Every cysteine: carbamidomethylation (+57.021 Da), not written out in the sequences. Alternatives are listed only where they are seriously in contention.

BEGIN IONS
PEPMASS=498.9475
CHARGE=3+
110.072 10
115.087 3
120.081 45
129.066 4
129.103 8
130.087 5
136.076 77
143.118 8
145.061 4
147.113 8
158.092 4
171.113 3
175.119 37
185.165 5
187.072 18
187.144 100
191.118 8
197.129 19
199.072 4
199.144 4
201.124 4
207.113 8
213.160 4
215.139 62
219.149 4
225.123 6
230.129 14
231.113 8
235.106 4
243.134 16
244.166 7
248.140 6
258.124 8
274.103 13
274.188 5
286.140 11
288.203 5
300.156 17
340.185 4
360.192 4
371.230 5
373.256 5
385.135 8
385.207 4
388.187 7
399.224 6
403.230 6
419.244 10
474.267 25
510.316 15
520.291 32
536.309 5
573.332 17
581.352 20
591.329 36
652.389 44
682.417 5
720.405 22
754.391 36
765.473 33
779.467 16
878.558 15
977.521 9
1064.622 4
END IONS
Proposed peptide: TLESGELLAAHVVR (secure)
PTMs: none; Molecular formula: C65H111N19O21; Monoisotopic mass: 1493.8202 Da; Precursor mass error: +0.3 ppm; Cleavages seen: 10 of 13; Neutral mass: 1493.821 Da; Order taken from the database: T1-L2, E3-S4, G5-E6
Peak labels: immonium H at 110.072 | y1-NH3 at 158.092 | y1 at 175.119 | a2 at 187.144 | b2-H2O at 197.129 | b2 at 215.139 | int ESG at 274.103 | y2 at 274.188 | int GEL at 300.156 | y3 at 373.256 | y4 at 510.316 | y5 at 581.352 | y6 at 652.389 | y7 at 765.473 | y8 at 878.558 | y10 at 1064.622

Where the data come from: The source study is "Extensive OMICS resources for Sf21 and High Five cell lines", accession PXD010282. Species in the dataset: Spodoptera frugiperda and Trichoplusia ni. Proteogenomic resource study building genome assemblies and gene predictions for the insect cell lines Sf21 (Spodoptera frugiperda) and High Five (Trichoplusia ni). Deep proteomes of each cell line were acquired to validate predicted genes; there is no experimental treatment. Sample details: strain: Sf21; material: cells; extract: tryptic peptides, high pH reversed-phase prefractionated; method: MaxQuant Andromeda peak list, HCD FTMS. The peptides come from proteins digested with trypsin. These are deconvoluted peaks, so an ion of higher charge, the precursor included, can appear at its 1+ m/z.